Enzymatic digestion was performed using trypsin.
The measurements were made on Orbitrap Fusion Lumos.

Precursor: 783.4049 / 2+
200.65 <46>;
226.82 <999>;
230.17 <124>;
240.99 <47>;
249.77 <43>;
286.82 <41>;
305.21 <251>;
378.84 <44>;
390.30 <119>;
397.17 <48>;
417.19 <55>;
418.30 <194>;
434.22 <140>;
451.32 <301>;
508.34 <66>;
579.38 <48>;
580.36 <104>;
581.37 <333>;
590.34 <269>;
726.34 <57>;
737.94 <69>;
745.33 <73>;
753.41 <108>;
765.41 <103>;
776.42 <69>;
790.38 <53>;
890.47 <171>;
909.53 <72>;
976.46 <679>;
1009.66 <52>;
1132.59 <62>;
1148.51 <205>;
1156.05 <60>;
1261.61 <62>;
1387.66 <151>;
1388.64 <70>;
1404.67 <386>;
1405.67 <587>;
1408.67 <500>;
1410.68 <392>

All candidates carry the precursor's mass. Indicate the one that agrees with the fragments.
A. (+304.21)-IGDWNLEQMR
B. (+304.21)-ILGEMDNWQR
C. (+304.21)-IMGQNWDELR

The answer is A, (+304.21)-IGDWNLEQMR.

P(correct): 99%
Ion assignments:
305.21	cleaved tag
390.30	a(1)
417.19	y(3)-17
418.30	b(1)
434.22	y(3)
590.34	b(3)
776.42	b(4)
790.38	y(6)
890.47	b(5)
976.46	y(7)
1132.59	b(7)
1148.51	y(9)